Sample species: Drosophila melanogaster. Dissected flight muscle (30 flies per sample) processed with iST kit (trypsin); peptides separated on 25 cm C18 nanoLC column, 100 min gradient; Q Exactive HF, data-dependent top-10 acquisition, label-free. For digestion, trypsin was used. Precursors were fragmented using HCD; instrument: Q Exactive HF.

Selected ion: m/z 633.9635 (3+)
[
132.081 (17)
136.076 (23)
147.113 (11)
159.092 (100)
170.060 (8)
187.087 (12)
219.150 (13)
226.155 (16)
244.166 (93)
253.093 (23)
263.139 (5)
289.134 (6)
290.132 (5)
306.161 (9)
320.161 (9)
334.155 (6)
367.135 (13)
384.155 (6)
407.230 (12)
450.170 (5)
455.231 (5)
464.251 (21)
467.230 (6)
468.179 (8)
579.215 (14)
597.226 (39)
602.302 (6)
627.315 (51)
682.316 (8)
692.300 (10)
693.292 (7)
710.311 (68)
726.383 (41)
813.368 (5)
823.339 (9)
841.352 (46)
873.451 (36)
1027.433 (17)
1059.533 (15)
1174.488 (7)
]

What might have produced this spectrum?
DHNTELMWFVYGYPK
P(correct): 99%

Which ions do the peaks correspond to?
- 159.092: immonium W
- 244.166: y(2)
- 710.311: b(6)
- 627.315: y(5)
- 841.352: b(7)
- 726.383: y(6)
- 597.226: b(5)
- 873.451: y(7)
- 136.076: immonium Y
- 253.093: b(2)
- 464.251: y(4)
- 1027.433: b(8)
- 226.155: y(2)-H2O
- 1059.533: y(8)
- 579.215: b(5)-H2O
- 367.135: b(3)
- 407.230: y(3)
- 147.113: y(1)
- 692.300: b(6)-H2O
- 320.161: int VYG
- 823.339: b(7)-H2O
- 306.161: int WF-CO
- 682.316: a(6)
- 467.230: int FVYG
- 384.155: int YGY
- 334.155: int WF
- 263.139: int VY
- 450.170: b(4)-H2O

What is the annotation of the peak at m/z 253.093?
The ion at m/z 253.093 is b(2), corresponding to the first 2 residues (DH), charge 1+.

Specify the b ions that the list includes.
b2, b3, b5, b6, b7 and b8.

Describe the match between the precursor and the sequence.
Calculation gives m/z 633.9627, hence an error of +1.3 ppm.